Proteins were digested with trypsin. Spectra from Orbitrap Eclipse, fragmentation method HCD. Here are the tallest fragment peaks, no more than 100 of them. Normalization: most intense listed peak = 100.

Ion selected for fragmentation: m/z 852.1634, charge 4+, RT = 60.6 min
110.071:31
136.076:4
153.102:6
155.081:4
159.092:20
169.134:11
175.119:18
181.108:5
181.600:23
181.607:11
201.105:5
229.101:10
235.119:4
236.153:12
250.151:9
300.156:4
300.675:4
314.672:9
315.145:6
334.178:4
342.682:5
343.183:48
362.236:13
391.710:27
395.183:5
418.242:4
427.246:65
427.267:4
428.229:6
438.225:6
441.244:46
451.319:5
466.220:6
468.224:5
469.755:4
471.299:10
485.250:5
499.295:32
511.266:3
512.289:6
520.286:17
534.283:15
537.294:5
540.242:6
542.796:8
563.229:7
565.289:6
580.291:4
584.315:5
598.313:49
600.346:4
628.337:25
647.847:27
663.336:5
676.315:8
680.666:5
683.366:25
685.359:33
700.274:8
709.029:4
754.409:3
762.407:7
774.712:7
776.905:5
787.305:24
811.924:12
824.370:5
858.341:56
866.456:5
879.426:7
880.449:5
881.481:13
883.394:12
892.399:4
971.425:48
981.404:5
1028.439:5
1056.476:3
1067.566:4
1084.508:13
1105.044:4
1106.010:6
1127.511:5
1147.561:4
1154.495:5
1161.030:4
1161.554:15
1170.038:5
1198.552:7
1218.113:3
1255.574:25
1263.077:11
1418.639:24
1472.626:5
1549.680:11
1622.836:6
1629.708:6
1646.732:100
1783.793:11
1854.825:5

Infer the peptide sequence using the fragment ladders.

The precursor at m/z 852.1634 with charge 4+ has a neutral mass of 3404.624 Da.

y-ion ladder, read starting at the C-terminus, from H2O plus a proton (19.018):
y1 175.119: +156.101 = R
y 540.242: +365.123 = a gap, left open
y 700.274: +160.032 = C(+57.02)
y 787.305: +87.031 = S
y 858.341: +71.036 = A
y 971.425: +113.084 = L/I
y 1084.508: +113.083 = L/I
y 1198.552: +114.044 = N
y 1255.574: +57.022 = G
y 1418.639: +163.065 = Y
y 1549.680: +131.041 = M
y 1646.732: +97.052 = P
y 1783.793: +137.061 = H
y 1854.825: +71.032 = A
MH+ minus the last y ion: 1550.81 = a gap, left open

b series, read from the N-terminus, beginning at a proton (1.007):
b1 362.236: +361.229 = G with the terminal +304.21
b2 499.295: +137.059 = H
b3 628.337: +129.042 = E
b4 685.359: +57.022 = G
b6 881.481: +196.122 = possibly P + V (order not shown)
b7 1067.566: +186.085 = W
b 1622.836: +555.270 = a gap, left open

Given the precursor mass, the b ion at 1067.566 and the y ion at 1854.825 break bonds that are 484.25 apart: a gap, left open

What the steps support is [+304.2071]-GHEG<gap 196.122>W<gap 484.25>AHPMYGNLLASC[+57.0215]<gap 365.123>R; they leave the rest open. L is written for L/I.

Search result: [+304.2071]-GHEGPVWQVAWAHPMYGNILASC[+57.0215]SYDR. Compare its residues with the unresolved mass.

Gap 196.122 -> PV (196.121)
Gap 484.25 -> QVAW (484.243)
Gap 365.123 -> SYD (365.122)
The whole peptide comes to 3404.614 Da, against 3404.624 measured.

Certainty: 0.99
Fragment annotation: {"175.119": "y1", "540.242": "y4", "700.274": "y5", "787.305": "y6", "858.341": "y7", "971.425": "y8", "1084.508": "y9", "1198.552": "y10", "1255.574": "y11", "1418.639": "y12", "1549.680": "y13", "1646.732": "y14", "1783.793": "y15", "892.399": "y15(2+)", "1854.825": "y16", "1056.476": "y18(2+)", "1106.010": "y19(2+)", "1170.038": "y20(2+)", "1263.077": "y21(2+)", "362.236": "b1", "499.295": "b2", "250.151": "b2(2+)", "628.337": "b3", "314.672": "b3(2+)", "685.359": "b4", "343.183": "b4(2+)", "391.710": "b5(2+)", "881.481": "b6", "441.244": "b6(2+)", "1067.566": "b7", "534.283": "b7(2+)", "598.313": "b8(2+)", "647.847": "b9(2+)", "683.366": "b10(2+)", "1622.836": "b12", "811.924": "b12(2+)", "880.449": "b13(2+)", "663.336": "b15(3+)", "1161.554": "b18(2+)", "774.712": "b18(3+)", "1218.113": "b19(2+)", "1629.708": "y14-NH3", "883.394": "y15-H2O(2+)", "1161.030": "y20-H2O(2+)", "334.178": "b4-H2O(2+)", "471.299": "a2", "600.346": "a3", "155.081": "int. GP", "201.105": "int. PM-CO", "229.101": "int. PM", "235.119": "int. HP", "315.145": "int. WQ", "395.183": "int. WAH", "428.229": "int. VAWA", "466.220": "int. AWAH", "485.250": "int. WQVA", "511.266": "int. PVWQ", "563.229": "int. PMYGN", "676.315": "int. PMYGNI", "110.071": "Imm-H", "136.076": "Imm-Y", "159.092": "Imm-W"}